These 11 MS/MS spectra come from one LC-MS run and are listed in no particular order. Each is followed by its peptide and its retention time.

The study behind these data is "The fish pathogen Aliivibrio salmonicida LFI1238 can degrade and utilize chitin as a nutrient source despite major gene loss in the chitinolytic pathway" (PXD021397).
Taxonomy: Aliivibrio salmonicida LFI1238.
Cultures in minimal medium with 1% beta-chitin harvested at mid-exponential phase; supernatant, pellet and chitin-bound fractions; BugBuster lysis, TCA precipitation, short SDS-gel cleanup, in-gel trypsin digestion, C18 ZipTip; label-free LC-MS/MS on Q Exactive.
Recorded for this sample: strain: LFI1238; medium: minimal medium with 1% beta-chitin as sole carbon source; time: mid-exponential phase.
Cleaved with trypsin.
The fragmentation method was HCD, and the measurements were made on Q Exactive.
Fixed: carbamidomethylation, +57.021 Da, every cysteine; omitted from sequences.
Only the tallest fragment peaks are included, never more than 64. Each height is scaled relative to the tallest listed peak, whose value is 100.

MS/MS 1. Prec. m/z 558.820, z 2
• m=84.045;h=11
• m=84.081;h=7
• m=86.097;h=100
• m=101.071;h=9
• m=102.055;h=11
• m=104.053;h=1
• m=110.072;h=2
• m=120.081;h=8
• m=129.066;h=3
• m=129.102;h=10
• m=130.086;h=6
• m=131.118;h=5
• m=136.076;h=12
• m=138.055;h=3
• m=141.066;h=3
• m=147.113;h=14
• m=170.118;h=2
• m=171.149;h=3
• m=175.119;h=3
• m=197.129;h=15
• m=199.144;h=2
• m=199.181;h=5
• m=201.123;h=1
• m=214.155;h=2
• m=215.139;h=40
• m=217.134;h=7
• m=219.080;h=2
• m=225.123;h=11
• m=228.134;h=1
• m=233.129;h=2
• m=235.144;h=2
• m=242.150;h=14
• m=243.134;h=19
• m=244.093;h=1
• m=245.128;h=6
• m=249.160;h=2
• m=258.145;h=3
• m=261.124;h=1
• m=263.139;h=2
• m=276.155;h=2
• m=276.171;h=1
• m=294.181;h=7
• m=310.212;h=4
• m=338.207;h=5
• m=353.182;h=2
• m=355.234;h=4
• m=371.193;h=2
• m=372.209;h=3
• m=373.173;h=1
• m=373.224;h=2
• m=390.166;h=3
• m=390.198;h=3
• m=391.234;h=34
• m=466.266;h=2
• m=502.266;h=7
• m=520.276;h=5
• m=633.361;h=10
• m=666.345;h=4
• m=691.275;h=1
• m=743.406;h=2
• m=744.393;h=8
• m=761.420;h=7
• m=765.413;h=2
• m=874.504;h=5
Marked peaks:
ion	m/z
L/I immonium	86.10
a2	215.14
y3	391.23
b2	243.13
int(IQ)	242.15
y1	147.11
a1	102.06
b2-H2O	225.12
E-H2O immonium	84.05
y1-H2O	129.10
y5	633.36
Q immonium	101.07
y6-NH3	744.39
F immonium	120.08
y4-H2O	502.27
y6	761.42
int(PF-CO)	217.13
y2	294.18
K-NH3 immonium	84.08
int(PF)	245.13
y1-NH3	130.09
b3-H2O	338.21
y4	520.28
y7	874.50
int(LIQ)	355.23
y6-H2O 2+	372.21
y6-H2O	743.41
b4-H2O	466.27
int(QLE)	371.19
int(IQ-CO)	214.16
int(QLE-H2O)	353.18
y3-H2O	373.22
y2-H2O	276.17
Candidate: ELIQLEPFK
Confidence in the match: 0.99
Other contenders: n/a
Recorded at 41.0 min

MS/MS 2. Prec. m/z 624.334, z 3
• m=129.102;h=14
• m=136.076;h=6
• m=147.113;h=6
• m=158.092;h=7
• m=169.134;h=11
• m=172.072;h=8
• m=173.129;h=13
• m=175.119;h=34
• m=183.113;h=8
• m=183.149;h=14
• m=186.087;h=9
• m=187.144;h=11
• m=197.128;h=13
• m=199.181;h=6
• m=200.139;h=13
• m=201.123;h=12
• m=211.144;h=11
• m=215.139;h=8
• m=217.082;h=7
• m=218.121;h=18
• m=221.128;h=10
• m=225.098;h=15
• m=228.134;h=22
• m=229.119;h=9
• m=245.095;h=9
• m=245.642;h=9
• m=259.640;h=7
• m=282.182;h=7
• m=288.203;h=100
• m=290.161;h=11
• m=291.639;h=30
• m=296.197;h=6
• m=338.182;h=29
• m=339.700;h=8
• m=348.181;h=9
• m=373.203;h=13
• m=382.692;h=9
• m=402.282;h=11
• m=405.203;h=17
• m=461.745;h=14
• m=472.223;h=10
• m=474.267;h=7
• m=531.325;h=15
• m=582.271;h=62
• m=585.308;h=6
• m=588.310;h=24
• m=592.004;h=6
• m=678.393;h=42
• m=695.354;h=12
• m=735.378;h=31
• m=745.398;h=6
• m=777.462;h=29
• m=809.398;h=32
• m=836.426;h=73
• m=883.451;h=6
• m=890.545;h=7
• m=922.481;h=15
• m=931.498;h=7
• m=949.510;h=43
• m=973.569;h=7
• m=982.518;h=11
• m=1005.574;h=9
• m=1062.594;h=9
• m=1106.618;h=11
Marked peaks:
ion	m/z
y2	288.20
y7	836.43
b5	582.27
y8	949.51
y1	175.12
b7	809.40
y6	735.38
b5 2+	291.64
b3	338.18
y5	588.31
int(IN)	228.13
b4 2+	218.12
b7 2+	405.20
b2	225.10
b8	922.48
b8 2+	461.75
int(LP-CO)	183.15
int(IN-CO)	200.14
int(LT-H2O)	197.13
int(SL-CO)	173.13
int(SL)	201.12
b6	695.35
int(LT-CO)	187.14
int(LP)	211.14
int(PM[Oxidation]IN)	472.22
int(PM[Oxidation])	245.10
int(DI)	229.12
b6 2+	348.18
y9	1062.59
int(NA)	186.09
int(LT)	215.14
int(SL-H2O)	183.11
y1-NH3	158.09
y8-H2O	931.50
y4	474.27
int(PM[Oxidation]INI)	585.31
b7-CH4SO	745.40
Candidate: HSLPM[Oxidation]INILTFNADIR
Confidence in the match: 0.99
Other contenders: n/a
Recorded at 44.8 min

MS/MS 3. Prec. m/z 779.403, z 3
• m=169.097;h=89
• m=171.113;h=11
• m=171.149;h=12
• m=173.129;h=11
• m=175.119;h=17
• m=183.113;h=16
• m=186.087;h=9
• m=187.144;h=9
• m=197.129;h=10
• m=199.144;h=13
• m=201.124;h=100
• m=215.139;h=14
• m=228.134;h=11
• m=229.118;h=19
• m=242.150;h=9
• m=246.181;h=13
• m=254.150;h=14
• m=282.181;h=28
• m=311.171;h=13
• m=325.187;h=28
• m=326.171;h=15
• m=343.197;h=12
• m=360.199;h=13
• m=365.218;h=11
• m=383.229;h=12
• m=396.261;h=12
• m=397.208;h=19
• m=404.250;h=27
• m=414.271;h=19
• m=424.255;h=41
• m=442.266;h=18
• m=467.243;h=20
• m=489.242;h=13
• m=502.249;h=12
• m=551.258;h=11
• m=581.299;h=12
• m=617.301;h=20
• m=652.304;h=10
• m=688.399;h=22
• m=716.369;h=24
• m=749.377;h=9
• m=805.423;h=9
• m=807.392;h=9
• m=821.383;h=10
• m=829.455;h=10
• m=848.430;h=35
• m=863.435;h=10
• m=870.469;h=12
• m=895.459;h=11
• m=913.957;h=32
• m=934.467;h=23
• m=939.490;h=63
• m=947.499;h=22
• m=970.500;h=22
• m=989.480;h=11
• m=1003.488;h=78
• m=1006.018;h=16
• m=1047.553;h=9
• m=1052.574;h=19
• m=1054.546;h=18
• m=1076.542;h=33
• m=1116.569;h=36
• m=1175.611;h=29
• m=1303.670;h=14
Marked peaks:
ion	m/z
a2	201.12
y8	848.43
y10	1076.54
y17 2+	913.96
y11	1175.61
int(LPA)	282.18
y4	404.25
y18 2+	970.50
y9	947.50
y7	688.40
b2	229.12
b4	397.21
y20 2+	1054.55
y19 2+	1006.02
b3	326.17
y12	1303.67
y2	246.18
int(PAIT)	383.23
b11 2+	581.30
y16 2+	863.44
y14 2+	749.38
Candidate: DLPAITLDGHQVEVCGNIGTVK
Confidence in the match: 0.99
Other contenders: n/a
Recorded at 42.7 min

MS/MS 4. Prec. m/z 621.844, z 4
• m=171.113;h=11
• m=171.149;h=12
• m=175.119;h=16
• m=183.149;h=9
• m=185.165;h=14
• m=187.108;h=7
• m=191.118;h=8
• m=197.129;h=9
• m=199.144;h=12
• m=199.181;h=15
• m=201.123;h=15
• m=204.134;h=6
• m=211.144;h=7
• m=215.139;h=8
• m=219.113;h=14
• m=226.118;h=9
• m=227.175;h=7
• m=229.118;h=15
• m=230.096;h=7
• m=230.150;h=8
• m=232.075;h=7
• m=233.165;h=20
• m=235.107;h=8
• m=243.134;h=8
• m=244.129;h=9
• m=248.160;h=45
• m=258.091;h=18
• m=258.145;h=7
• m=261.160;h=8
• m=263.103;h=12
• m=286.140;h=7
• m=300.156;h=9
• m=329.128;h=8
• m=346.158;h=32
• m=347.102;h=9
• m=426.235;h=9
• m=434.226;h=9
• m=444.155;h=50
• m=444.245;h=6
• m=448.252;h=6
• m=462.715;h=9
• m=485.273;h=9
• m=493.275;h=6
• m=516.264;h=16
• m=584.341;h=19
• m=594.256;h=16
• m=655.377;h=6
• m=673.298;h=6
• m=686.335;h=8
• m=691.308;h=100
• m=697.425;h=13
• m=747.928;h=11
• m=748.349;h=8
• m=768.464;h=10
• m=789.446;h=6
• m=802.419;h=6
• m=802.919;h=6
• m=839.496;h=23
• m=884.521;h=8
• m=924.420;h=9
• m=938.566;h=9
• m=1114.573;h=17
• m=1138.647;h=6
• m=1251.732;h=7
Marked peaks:
ion	m/z
y6	691.31
int(PCAD)	444.16
y2	248.16
y6 2+	346.16
b9	839.50
b6	584.34
int(PC)	258.09
y5	594.26
y14 3+	516.26
int(ID)	229.12
int(LS)	201.12
b7	697.43
b2	171.11
b15 2+	747.93
b8	768.46
int(DK)	244.13
b10	938.57
int(AVE)	300.16
int(CAD)	347.10
y4	434.23
int(VP)	197.13
b5	485.27
y2-H2O	230.15
int(PCA)	329.13
b13	1251.73
int(PC-CO)	230.10
b3	286.14
a3	258.15
int(CA)	232.08
int(SV)	187.11
y6-H2O	673.30
int(KDLS)	444.25
b12	1138.65
Candidate: GIDKAVIAAVEALKDLSVPCADTK
Confidence in the match: 0.99
Other contenders: n/a
Recorded at 58.4 min

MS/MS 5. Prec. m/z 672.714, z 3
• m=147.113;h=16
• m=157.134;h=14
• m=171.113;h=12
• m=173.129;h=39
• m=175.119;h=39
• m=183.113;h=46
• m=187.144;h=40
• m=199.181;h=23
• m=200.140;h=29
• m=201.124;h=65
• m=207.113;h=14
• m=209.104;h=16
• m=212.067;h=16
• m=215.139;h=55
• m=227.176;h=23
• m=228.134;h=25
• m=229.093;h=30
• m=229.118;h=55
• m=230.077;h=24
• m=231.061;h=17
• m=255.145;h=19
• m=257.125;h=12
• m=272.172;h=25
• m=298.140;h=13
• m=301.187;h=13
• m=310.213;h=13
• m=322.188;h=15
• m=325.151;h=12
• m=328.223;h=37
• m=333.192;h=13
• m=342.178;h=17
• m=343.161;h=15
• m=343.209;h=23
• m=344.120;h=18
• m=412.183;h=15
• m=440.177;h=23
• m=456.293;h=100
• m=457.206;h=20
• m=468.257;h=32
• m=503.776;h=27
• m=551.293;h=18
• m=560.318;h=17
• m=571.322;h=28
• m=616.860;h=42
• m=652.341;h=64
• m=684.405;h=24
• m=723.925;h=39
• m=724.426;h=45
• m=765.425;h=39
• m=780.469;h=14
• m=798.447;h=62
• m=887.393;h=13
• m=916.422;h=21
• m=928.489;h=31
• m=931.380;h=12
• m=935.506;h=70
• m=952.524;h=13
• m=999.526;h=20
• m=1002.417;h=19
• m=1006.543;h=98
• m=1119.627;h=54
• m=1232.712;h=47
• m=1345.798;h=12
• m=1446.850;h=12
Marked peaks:
ion	m/z
y4	456.29
y9	1006.54
y8	935.51
a2	201.12
y7	798.45
b2	229.12
int(LT)	215.14
y10	1119.63
y11	1232.71
y13 2+ M+1	724.43
y11 2+	616.86
int(LT-CO)	187.14
y13 2+	723.93
y1	175.12
int(LTI)	328.22
y8 2+	468.26
int(NN)	229.09
int(NL-CO)	200.14
y5	571.32
y9 2+	503.78
int(NL)	228.13
y2	272.17
y6	684.41
int(DN)	230.08
int(IL-CO)	199.18
b4-NH3	440.18
int(IL)	227.18
y3	343.21
b4	457.21
y2-NH3	255.15
int(DNN)	344.12
y10 2+	560.32
int(NNL)	342.18
int(AH)	209.10
b3	343.16
y14 2+	780.47
int(LTI-H2O)	310.21
y12	1345.80
y13	1446.85
b3-H2O	325.15
Candidate: LDNNLTILIAHNIDLAPR
Confidence in the match: 0.99
Other contenders: n/a
Probable co-eluting peptide: FTGPM[Oxidation]PTPAVAYLTQTFR [z=3] - y2 322.19, y4 551.29, y5 652.34, y6 765.43, b9 916.42, y7 928.49, y8 999.53
Recorded at 49.4 min

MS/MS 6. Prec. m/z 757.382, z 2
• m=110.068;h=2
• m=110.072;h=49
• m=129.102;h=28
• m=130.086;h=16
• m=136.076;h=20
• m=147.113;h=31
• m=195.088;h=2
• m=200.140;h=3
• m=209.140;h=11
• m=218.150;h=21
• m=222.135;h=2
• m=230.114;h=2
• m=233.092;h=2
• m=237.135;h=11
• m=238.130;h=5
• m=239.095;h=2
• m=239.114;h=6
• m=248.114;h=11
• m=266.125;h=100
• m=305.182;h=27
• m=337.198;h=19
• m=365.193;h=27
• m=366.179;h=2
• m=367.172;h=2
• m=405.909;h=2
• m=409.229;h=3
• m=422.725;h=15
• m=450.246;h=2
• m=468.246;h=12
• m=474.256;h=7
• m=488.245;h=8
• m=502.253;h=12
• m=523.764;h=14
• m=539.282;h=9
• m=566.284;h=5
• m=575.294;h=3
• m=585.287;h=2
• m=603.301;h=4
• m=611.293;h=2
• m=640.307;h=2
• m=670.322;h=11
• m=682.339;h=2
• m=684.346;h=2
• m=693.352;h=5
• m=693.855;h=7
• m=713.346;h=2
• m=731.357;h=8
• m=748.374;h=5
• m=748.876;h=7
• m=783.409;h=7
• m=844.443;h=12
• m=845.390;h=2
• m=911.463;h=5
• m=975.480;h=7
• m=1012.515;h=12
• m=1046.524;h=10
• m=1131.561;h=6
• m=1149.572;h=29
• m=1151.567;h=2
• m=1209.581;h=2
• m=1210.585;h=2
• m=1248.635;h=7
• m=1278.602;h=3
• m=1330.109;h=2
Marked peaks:
ion	m/z
b3	266.13
H immonium	110.07
y1	147.11
y10	1149.57
y1-H2O	129.10
b4	365.19
y3	305.18
y2	218.15
Y immonium	136.08
a4	337.20
y1-NH3	130.09
b8 2+	422.73
b10 2+	523.76
b8	844.44
y4	468.25
b5	502.25
y9	1012.52
int(HV)	237.14
b3-H2O	248.11
int(HV-CO)	209.14
y6	670.32
b10	1046.52
y5	539.28
b7	731.36
b9 2+	488.25
y12 2+ M+1	693.86
y11	1248.64
a5	474.26
y7	783.41
precursor-NH3 2+	748.88
b9	975.48
int(HT)	239.11
y10-H2O	1131.56
a3	238.13
precursor-H2O 2+	748.37
y8	911.46
y12 2+	693.35
y10-H2O 2+	566.28
b6	603.30
y2-H2O	200.14
y10 2+	575.29
b12-H2O	1278.60
b11 M+1	1210.59
b11	1209.58
y12-H2O 2+	684.35
b6-H2O	585.29
int(GH)	195.09
b7-H2O	713.35
int(HTQ)	367.17
int(TQ)	230.11
b7 2+	366.18
Candidate: AGHVHTQIMAYSAK
Confidence in the match: 0.99
Other contenders: n/a
Recorded at 14.1 min

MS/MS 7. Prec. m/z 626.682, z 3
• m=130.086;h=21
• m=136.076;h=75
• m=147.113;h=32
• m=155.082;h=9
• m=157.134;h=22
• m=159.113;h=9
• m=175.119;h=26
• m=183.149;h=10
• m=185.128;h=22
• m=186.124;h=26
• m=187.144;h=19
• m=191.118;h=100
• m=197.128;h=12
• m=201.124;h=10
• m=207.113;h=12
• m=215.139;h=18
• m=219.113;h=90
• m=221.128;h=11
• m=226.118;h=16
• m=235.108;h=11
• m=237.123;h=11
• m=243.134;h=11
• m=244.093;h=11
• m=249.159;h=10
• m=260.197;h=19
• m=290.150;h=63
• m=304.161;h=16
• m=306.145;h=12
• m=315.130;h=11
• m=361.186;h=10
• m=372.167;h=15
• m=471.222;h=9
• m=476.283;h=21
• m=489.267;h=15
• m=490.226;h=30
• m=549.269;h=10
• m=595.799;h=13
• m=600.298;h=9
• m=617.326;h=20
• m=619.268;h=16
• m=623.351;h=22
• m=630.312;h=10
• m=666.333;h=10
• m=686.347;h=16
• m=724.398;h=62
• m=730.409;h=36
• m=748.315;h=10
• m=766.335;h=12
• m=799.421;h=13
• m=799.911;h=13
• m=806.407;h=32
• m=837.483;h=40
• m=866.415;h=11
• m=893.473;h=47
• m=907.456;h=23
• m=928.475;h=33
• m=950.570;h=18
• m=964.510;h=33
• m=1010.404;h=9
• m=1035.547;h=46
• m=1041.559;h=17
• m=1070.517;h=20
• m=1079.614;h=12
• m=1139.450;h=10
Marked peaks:
ion	m/z
y6	724.40
y7	837.48
b9	928.48
y1	147.11
b2	186.12
y5	623.35
y1-NH3	130.09
y4	476.28
y8	950.57
b10	1041.56
b7	686.35
y9	1079.61
int(DQA)	315.13
Candidate: GKSVDQALEILTFSNKK
Confidence in the match: 0.99
Other contenders: n/a
Recorded at 32.5 min

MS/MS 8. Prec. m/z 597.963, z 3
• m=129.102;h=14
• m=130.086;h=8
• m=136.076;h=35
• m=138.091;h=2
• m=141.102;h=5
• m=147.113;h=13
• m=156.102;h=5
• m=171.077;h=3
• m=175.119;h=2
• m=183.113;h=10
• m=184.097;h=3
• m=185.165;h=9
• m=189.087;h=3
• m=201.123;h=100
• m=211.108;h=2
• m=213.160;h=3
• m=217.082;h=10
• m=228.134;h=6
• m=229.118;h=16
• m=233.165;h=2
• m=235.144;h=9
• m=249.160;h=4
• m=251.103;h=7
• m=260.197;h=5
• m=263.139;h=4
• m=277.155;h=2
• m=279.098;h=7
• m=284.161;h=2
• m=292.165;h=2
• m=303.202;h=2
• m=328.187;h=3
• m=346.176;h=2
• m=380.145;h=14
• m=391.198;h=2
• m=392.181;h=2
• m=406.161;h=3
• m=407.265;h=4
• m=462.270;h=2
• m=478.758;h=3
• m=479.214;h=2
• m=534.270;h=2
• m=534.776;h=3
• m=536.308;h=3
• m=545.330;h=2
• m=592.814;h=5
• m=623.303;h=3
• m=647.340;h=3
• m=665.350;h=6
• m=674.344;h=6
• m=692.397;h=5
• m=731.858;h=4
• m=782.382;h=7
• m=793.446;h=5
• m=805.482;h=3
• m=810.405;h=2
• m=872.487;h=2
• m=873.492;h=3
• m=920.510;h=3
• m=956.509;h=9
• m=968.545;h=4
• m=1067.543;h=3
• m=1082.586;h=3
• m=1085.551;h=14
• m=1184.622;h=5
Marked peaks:
ion	m/z
a2	201.12
Y immonium	136.08
b2	229.12
y1-H2O	129.10
y8	1085.55
int(TDY)	380.15
y1	147.11
int(TD)	217.08
y7	956.51
int(YV-CO)	235.14
y1-NH3	130.09
y12 2+	782.38
int(DY-CO)	251.10
int(DY)	279.10
y5	665.35
y10 2+	674.34
y2	260.20
y9	1184.62
y6	793.45
y9 2+	592.81
y11 2+	731.86
y3	407.27
int(YV)	263.14
int(TD-CO)	189.09
y5-H2O	647.34
y8-H2O	1067.54
y4	536.31
y7 2+	478.76
int(EEF)	406.16
int(TDYV)	479.21
b2-H2O	211.11
int(YVE)	392.18
int(YK)	292.17
y8-H2O 2+	534.27
Candidate: DLTDYVEYKEEFLK
Confidence in the match: 0.99
Other contenders: n/a
Probable co-eluting peptide: INYLFLEGVK [z=2] - b2 228.13, y3 303.20, b3 391.20, y5 545.33, y6 692.40, y7 805.48, y8 968.55, y9 1082.59
Recorded at 43.5 min

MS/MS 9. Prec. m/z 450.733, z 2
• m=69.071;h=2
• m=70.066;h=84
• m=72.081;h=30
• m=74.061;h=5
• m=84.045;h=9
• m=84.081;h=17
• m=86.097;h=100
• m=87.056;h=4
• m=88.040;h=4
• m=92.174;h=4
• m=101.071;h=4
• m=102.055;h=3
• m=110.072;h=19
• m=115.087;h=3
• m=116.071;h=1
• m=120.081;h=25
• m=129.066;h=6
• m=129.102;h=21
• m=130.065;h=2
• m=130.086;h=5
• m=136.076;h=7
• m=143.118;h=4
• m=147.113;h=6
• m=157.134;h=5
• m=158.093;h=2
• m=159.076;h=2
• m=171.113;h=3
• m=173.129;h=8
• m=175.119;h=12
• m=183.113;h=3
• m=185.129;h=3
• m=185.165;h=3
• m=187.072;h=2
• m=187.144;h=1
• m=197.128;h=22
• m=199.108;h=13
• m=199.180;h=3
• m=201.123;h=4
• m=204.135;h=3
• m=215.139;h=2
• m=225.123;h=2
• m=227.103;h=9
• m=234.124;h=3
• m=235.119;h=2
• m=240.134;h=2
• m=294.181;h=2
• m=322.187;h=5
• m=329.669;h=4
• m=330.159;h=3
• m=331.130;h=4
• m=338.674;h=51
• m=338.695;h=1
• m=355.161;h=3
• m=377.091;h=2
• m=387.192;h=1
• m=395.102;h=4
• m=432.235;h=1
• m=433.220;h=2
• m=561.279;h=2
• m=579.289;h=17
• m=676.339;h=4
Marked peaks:
ion	m/z
L/I immonium	86.10
P immonium	70.07
y5 2+	338.67
F immonium	120.08
a2	197.13
y4	579.29
int(PE-CO)	199.11
y1	175.12
int(PE)	227.10
a1	84.05
y2	322.19
Q immonium	101.07
y5	676.34
y5-H2O 2+	329.67
E immonium	102.06
y5-NH3 2+	330.16
int(PEQ)	355.16
y3-NH3	433.22
y1-NH3	158.09
y4-H2O	561.28
a3	294.18
b2	225.12
y3-H2O	432.24
Candidate: [Gln->pyro-Glu]-QIPEQFR
Confidence in the match: 0.90
Other contenders: n/a
Recorded at 36.5 min

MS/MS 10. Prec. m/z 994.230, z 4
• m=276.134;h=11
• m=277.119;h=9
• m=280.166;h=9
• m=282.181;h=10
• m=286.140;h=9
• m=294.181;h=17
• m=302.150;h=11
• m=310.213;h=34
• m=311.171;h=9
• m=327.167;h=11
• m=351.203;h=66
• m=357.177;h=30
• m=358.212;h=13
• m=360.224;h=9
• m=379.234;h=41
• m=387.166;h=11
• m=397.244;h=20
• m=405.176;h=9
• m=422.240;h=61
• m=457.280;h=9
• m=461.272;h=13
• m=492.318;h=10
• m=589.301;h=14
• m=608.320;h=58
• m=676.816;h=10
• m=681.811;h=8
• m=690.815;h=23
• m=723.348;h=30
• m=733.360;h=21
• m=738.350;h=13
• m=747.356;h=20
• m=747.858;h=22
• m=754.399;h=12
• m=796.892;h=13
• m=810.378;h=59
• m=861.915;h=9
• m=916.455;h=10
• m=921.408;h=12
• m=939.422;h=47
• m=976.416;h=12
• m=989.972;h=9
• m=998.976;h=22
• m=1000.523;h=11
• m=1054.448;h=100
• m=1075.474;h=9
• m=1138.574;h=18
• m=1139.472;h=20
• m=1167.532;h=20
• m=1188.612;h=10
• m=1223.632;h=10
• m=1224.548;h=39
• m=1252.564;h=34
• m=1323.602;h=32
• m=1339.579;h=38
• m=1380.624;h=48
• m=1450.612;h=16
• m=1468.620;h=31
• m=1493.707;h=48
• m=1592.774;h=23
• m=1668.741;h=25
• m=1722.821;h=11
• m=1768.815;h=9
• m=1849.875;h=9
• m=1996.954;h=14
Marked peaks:
ion	m/z
y9	1054.45
y3	351.20
y4	422.24
y7	810.38
y5	608.32
b12	1380.62
b13	1493.71
y8	939.42
y11	1224.55
y12	1339.58
int(PIV)	310.21
b10	1252.56
b11	1323.60
y13	1468.62
y6	723.35
int(VEQ)	357.18
y15	1668.74
b12 2+	690.82
b14	1592.77
b13 2+ M+1	747.86
b17 2+	998.98
y10	1167.53
b13 2+	747.36
b9	1139.47
int(PIVS)	397.24
y2	294.18
y13-H2O	1450.61
b17	1996.95
int(FPI)	358.21
b13-H2O 2+	738.35
b14 2+	796.89
b8	976.42
y8-H2O	921.41
int(QF)	276.13
b3-H2O	302.15
int(EQF-H2O)	387.17
b16	1849.88
precursor-NH3 4+	989.97
int(DGL)	286.14
int(EQF)	405.18
int(EF)	277.12
int(FPIV)	457.28
b12-H2O 2+	681.81
Candidate: FTAEEFNHYLAGLVEQFPIVSIEDGLDESDWAGFK
Confidence in the match: 0.99
Other contenders: n/a
Recorded at 77.4 min

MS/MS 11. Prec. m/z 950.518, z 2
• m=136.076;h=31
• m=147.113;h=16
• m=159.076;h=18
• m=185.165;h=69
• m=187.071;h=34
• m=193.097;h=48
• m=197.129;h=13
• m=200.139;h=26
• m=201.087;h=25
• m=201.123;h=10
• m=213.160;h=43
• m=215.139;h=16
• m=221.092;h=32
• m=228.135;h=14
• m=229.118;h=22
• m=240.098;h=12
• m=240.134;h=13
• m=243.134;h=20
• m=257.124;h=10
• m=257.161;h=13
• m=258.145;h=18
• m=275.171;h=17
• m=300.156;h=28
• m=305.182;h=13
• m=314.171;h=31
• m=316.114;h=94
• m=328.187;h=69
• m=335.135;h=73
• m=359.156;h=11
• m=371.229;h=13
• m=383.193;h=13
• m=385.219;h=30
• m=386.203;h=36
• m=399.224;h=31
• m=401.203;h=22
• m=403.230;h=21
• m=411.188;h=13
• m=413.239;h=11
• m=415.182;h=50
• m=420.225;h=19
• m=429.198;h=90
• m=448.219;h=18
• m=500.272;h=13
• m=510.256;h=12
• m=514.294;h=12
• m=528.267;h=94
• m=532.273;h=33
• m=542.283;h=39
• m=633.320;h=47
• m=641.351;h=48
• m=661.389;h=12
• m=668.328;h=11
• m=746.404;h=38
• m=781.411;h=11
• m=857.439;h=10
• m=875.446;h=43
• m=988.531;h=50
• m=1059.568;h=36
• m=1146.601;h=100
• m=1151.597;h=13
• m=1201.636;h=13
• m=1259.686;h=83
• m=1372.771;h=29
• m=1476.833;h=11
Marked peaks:
ion	m/z
y10	1146.60
b5	528.27
int(DAE)	316.11
int(IDAE)	429.20
y11	1259.69
b3	328.19
a2	185.17
y8	988.53
b6	641.35
y5	633.32
b2	213.16
y7	875.45
y6	746.40
y3-NH3	386.20
y9	1059.57
int(DA)	187.07
y4	532.27
int(AEI)	314.17
b4	399.22
y3-H2O	385.22
y12	1372.77
int(IDA)	300.16
int(AE)	201.09
int(ID)	229.12
int(SAIE)	401.20
y3	403.23
int(EI)	243.13
int(SA)	159.08
y2-NH3	258.15
y2	275.17
y1	147.11
int(LT)	215.14
a5	500.27
y2-H2O	257.16
int(LT-H2O)	197.13
a4	371.23
b5-H2O	510.26
int(TEQ)	359.16
int(QQ)	257.12
y7-H2O	857.44
int(IS)	201.12
Candidate: VIDAEIISAIELTEQQK
Confidence in the match: 0.99
Other contenders: n/a
Probable co-eluting peptide: GYNIVSGSTENHLFLVDLIDKDITGK [z=3] - b2 221.09, y3 305.18, b3 335.14, b4 448.22, y6 661.39, y13 1476.83
Recorded at 53.4 min